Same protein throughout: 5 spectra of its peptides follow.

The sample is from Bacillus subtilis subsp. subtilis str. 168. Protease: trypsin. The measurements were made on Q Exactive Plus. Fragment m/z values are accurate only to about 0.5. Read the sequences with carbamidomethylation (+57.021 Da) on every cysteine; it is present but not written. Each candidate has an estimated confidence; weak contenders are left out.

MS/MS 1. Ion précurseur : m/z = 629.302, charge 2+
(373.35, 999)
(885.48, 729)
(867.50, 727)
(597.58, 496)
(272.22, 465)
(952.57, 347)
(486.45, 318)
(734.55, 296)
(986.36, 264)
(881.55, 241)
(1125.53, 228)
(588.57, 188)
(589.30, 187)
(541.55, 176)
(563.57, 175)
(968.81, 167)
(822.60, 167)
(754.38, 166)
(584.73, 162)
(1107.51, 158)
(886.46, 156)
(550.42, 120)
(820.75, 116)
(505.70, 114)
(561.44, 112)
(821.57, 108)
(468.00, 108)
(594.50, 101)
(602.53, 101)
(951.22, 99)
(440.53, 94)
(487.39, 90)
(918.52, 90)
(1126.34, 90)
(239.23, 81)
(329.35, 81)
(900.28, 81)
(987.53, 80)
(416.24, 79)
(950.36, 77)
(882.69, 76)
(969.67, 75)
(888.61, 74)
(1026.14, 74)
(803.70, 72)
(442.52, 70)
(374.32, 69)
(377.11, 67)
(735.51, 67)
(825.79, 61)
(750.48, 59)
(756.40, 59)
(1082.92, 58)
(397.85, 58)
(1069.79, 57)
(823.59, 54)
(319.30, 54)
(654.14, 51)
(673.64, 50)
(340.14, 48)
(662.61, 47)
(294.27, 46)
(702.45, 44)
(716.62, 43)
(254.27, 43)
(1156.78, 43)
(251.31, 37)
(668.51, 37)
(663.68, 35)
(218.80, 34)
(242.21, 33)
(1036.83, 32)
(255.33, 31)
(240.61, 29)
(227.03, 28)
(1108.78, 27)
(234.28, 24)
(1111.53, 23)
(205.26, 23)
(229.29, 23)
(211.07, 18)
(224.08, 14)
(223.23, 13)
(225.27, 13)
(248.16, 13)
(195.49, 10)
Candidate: TGM[+15.9949]AM[+15.9949]TFITPR (very high)
Peak labels: 254.27 y2-H2O, 272.22 y2, 373.35 y3, 374.32 y3 isotope, 377.11 b4, 468.00 y8-H2O++, 486.45 y4, 487.39 y4 isotope, 550.42 y9++, 734.55 y6, 735.51 y6 isotope, 754.38 b7-H2O, 867.50 b8-H2O, 881.55 y7, 882.69 y7 isotope, 885.48 b8, 886.46 b8 isotope, 952.57 y8, 1156.78 y10

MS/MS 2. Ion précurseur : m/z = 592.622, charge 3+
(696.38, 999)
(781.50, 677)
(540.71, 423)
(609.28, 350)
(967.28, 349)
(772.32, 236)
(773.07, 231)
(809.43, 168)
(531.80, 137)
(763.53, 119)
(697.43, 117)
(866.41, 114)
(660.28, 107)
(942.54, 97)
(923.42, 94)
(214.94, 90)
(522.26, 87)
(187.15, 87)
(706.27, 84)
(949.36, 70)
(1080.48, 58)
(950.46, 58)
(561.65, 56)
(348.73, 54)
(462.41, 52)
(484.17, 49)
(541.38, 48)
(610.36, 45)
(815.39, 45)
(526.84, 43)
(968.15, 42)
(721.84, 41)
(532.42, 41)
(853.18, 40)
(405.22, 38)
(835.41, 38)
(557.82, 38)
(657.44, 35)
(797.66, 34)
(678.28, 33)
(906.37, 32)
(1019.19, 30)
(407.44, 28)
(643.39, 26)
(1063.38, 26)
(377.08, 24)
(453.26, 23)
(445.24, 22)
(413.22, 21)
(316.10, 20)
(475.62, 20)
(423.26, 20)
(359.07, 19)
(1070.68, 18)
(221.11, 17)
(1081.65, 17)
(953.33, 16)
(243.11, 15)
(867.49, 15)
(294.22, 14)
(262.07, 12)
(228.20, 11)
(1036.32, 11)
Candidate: TITFQDFNLSSDLM[+15.9949]K (very high)
Peak labels: 187.15 a2, 316.10 b3, 348.73 y6++, 405.22 y7++, 445.24 b4-H2O, 462.41 y8++, 484.17 b8++, 522.26 y4, 531.80 b9-H2O++, 540.71 b9++, 609.28 y5, 610.36 y5 isotope, 657.44 y11++, 696.38 y6, 697.43 y6 isotope, 706.27 b6, 721.84 y12-H2O++, 772.32 y13-H2O++, 781.50 y13++, 809.43 y7, 815.39 b14++, 835.41 b7-H2O, 906.37 y8-NH3, 923.42 y8, 967.28 b8, 968.15 b8 isotope, 1080.48 b9, 1081.65 b9 isotope

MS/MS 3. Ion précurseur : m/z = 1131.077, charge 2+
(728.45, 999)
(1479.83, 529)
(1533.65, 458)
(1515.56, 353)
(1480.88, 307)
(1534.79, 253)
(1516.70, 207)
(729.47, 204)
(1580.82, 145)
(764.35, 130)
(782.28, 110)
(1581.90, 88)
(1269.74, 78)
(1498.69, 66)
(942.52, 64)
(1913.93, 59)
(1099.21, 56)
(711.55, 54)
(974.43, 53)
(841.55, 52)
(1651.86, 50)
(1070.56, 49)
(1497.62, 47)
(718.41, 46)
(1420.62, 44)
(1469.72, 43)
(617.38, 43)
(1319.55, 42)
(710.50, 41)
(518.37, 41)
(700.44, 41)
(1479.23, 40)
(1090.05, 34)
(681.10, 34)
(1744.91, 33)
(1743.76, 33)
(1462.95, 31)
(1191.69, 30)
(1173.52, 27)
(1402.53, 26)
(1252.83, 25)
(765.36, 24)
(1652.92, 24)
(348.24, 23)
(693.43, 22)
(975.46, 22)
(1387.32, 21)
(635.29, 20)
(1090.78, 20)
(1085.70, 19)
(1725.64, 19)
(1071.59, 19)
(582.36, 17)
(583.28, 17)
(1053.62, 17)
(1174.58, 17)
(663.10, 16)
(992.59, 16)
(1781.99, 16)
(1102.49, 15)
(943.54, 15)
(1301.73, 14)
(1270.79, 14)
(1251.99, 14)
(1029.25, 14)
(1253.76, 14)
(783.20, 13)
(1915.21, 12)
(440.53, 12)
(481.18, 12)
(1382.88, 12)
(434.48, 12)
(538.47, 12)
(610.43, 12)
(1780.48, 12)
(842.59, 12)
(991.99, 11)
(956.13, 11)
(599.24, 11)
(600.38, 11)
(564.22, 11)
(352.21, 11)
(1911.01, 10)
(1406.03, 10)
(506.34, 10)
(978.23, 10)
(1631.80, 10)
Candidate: M[+15.9949]GFEEATPIQAQTIPLGLSNK (very high)
Peak labels: 348.24 y3, 518.37 y5, 635.29 y12++, 681.10 b6, 710.50 y7-H2O, 728.45 y7, 729.47 y7 isotope, 764.35 b7-H2O, 765.36 b7-H2O isotope, 782.28 b7, 783.20 b7 isotope, 841.55 y8, 842.59 y8 isotope, 942.52 y9, 943.54 y9 isotope, 974.43 b9-H2O, 975.46 b9-H2O isotope, 1070.56 y10, 1071.59 y10 isotope, 1173.52 b11-H2O, 1191.69 b11, 1269.74 y12, 1270.79 y12 isotope, 1319.55 b12, 1402.53 b13-H2O, 1420.62 b13, 1462.95 y14-NH3, 1479.83 y14, 1480.88 y14 isotope, 1515.56 b14-H2O, 1533.65 b14, 1534.79 b14 isotope, 1580.82 y15, 1581.90 y15 isotope, 1651.86 y16, 1652.92 y16 isotope, 1743.76 b16, 1744.91 b16 isotope, 1913.93 b18

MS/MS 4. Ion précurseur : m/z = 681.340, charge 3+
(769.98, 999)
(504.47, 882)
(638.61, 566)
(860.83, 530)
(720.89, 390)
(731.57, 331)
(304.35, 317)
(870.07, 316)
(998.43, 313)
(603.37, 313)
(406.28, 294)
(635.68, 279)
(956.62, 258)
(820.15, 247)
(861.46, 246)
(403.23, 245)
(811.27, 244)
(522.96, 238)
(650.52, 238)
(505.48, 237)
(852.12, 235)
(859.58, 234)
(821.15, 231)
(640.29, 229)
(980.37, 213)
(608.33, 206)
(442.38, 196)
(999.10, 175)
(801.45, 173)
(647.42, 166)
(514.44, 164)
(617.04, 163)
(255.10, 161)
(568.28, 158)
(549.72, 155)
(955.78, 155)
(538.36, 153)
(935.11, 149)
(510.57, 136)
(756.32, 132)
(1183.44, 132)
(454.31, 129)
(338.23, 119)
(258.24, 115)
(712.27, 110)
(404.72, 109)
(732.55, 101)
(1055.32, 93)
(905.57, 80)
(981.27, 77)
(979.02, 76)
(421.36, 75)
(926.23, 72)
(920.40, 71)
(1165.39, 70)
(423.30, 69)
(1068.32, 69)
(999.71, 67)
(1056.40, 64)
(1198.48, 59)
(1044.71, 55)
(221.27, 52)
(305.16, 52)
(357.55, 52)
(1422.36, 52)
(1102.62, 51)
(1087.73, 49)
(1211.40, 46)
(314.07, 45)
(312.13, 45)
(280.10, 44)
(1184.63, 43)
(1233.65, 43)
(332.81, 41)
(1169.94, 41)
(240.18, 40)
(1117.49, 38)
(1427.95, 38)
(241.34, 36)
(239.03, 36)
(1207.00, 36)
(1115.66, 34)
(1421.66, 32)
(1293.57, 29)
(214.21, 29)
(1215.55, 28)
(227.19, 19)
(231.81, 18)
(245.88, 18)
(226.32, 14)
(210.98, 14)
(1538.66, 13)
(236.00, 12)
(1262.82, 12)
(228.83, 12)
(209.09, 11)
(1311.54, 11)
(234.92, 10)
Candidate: EPTLDEALEGQQQVTVER (very high)
Peak labels: 227.19 b2, 304.35 y2, 403.23 y3, 423.30 b4-H2O, 504.47 y4, 505.48 y4 isotope, 522.96 y9++, 538.36 b5-H2O, 603.37 y5, 647.42 b12-H2O++, 731.57 y6, 732.55 y6 isotope, 756.32 b7, 769.98 b14++, 801.45 y14++, 859.58 y7, 860.83 b16-H2O++, 870.07 b16++, 998.43 b9, 1044.71 y9, 1183.44 b11, 1184.63 b11 isotope, 1421.66 b13-H2O

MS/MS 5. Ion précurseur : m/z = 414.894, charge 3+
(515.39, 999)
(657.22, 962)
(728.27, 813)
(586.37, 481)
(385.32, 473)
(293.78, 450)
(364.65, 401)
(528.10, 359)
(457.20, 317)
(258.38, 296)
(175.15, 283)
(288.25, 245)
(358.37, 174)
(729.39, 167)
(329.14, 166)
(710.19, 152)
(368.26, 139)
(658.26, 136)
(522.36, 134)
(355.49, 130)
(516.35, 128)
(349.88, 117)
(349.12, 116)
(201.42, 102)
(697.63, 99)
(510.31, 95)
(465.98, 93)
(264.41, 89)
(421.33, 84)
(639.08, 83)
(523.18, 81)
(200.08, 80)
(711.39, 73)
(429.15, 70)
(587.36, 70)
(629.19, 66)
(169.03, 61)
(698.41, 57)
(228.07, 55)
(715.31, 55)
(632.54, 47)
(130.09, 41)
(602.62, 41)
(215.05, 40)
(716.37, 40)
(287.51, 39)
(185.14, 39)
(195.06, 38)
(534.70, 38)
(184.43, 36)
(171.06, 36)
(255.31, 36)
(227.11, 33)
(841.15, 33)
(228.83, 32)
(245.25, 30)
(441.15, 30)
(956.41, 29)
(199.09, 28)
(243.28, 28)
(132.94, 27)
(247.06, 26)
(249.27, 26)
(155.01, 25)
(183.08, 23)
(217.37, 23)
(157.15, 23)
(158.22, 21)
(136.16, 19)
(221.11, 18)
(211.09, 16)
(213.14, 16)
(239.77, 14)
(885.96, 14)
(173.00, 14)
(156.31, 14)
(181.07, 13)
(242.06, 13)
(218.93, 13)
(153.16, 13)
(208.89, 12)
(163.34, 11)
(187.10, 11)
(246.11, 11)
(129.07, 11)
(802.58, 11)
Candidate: VDELAEALNLR (very high)
Peak labels: 157.15 y1-H2O, 175.15 y1, 215.05 b2, 258.38 y4++, 288.25 y2, 293.78 y5++, 329.14 b6++, 358.37 y6++, 364.65 b7++, 421.33 b8++, 457.20 b4, 510.31 b5-H2O, 515.39 y4, 516.35 y4 isotope, 528.10 b5, 586.37 y5, 587.36 y5 isotope, 657.22 b6, 658.26 b6 isotope, 715.31 y6, 728.27 b7, 729.39 b7 isotope

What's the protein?
DEAD-box ATP-dependent RNA helicase CshA (cshA, P96614).

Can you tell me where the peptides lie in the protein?
TITFQDFNLSSDLMK (2-16), MGFEEATPIQAQTIPLGLSNK (21-41), VDELAEALNLR (254-264), TGMAMTFITPR (338-348), EPTLDEALEGQQQVTVER (369-386).

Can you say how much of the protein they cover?
76 of 494 residues covered (15%).